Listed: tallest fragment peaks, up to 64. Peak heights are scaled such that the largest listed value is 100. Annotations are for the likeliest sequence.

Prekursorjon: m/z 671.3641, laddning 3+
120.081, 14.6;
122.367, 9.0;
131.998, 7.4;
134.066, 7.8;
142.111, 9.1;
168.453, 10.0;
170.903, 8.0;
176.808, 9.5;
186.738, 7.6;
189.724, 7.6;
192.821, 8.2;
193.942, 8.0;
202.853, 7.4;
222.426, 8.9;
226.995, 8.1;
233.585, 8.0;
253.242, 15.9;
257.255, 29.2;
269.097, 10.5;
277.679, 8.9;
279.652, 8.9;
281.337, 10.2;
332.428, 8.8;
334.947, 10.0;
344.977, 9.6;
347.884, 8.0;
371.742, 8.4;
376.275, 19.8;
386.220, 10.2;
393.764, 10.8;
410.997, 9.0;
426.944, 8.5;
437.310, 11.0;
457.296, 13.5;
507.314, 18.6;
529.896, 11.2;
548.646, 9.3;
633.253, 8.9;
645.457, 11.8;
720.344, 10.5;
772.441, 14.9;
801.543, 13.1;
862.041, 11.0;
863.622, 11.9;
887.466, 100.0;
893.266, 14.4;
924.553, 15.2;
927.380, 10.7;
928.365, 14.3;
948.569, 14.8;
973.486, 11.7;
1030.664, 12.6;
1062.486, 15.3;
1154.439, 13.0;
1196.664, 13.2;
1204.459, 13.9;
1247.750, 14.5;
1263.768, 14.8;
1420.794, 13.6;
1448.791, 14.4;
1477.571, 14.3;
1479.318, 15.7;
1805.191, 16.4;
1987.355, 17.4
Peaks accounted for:
- 376.28: y1+ +K(+229.16)
- 507.31: y2+ +M
- 457.30: b2+ +(+229.16)-LN
- 772.44: b5+ +VTD
- 887.47: b6+ +D
- 720.34: y10-NH3++
Proposed peptides:
* (+229.16)-LNVTDDIVNEYMK(+229.16) - 90%
Modifications: a TMT 6/10/11-plex tag on the N-terminus and a TMT 6/10/11-plex tag on K13; Formula: C83[13C]8H148N18[15N]2O28S; Matched intensity: 21%; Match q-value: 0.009; Protein: Tryptophan--tRNA ligase, cytoplasmic (MGAL_10B021588, A0A8B6CDT5); Residues: 391-403; Measured neutral mass: 2011.070 Da

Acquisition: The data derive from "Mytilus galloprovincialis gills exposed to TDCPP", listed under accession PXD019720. Source organism: Mytilus galloprovincialis. Conditions of this sample: run type: fraction series; material: gills; mixed conditions: control, solvent control (acetone) and TDCPP 10 µg/L at 7 and 28 days; extract: high pH reversed-phase peptide fraction; fraction: fraction 4. The protein sample was treated with trypsin for digestion. The instrument used was LTQ Orbitrap Elite.